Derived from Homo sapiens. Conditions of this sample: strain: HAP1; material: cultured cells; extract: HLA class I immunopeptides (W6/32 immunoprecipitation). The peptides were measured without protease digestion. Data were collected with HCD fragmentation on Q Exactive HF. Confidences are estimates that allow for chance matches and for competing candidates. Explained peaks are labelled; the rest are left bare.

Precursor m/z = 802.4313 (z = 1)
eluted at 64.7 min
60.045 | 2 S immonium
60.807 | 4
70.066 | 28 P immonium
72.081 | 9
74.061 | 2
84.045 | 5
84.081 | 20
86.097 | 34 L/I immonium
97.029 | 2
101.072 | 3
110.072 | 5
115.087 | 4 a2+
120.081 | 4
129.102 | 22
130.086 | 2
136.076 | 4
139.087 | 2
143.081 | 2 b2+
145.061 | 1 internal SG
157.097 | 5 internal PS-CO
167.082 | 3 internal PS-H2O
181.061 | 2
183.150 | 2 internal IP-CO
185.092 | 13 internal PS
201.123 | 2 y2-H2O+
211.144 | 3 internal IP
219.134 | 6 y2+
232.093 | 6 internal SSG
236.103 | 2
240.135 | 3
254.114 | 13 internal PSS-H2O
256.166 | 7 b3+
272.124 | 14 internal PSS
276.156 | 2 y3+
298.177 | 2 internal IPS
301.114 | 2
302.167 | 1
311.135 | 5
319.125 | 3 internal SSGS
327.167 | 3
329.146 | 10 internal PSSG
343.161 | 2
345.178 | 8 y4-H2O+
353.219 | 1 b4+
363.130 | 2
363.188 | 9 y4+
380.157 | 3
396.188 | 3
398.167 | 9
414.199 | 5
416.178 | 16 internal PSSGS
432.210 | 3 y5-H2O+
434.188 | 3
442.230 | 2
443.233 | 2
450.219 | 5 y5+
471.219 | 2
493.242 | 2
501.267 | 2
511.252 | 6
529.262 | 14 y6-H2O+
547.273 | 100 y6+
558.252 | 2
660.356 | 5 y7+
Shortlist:
1) AAIPSSGSL	0.99
PTMs: none
Backbone bonds with an ion: 6 of 8
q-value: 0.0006
Protein: Pancreatic progenitor cell differentiation and proliferation factor (PPDPF, Q9H3Y8)
Organism: Homo sapiens
Measured neutral mass: 801.424 Da
Order not fixed by the main ion series: S8-L9